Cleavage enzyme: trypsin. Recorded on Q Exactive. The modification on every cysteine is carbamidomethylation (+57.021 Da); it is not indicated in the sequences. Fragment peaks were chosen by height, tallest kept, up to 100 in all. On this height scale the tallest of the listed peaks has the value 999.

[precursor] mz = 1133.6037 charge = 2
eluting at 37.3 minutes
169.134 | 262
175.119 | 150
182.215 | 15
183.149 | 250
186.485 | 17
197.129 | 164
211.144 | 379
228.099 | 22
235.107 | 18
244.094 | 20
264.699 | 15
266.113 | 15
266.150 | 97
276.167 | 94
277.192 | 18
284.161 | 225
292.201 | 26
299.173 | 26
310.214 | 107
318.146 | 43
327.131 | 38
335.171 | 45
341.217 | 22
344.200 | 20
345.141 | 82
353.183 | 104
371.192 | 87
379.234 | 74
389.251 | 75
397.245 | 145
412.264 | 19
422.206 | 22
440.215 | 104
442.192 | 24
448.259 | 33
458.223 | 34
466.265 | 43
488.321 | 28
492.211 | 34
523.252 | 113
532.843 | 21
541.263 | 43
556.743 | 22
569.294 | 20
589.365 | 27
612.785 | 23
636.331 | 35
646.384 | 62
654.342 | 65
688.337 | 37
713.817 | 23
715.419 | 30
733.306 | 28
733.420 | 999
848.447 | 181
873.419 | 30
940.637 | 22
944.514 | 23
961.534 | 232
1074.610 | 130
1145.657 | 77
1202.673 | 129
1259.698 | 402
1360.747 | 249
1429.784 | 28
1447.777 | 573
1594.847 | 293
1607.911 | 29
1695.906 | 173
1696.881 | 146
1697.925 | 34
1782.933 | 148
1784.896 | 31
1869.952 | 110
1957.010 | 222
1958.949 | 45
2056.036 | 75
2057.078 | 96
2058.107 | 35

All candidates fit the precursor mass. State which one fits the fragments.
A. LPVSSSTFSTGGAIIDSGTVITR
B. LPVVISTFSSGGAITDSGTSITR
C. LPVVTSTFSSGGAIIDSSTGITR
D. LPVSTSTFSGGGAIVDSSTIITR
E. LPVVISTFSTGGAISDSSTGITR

Option A.

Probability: 99%
Labelled peaks: 169.134 (internal PV-CO), 175.119 (y1), 183.149 (a2), 197.129 (internal PV), 211.144 (b2), 235.107 (internal FS), 266.150 (internal PVS-H2O), 276.167 (y2), 284.161 (internal PVS), 292.201 (b3-H2O), 299.173 (internal GGAI), 310.214 (b3), 371.192 (internal PVSS), 379.234 (b4-H2O), 389.251 (y3), 397.245 (b4), 458.223 (internal PVSSS), 466.265 (b5-H2O), 488.321 (y4), 589.365 (y5), 646.384 (y6), 654.342 (b7-H2O), 715.419 (y7-H2O), 733.420 (y7), 848.447 (y8), 944.514 (y9-NH3), 961.534 (y9), 1074.610 (y10), 1145.657 (y11), 1202.673 (y12), 1259.698 (y13), 1360.747 (y14), 1429.784 (y15-H2O), 1447.777 (y15), 1594.847 (y16), 1695.906 (y17), 1782.933 (y18), 1869.952 (y19), 1957.010 (y20), 2056.036 (y21)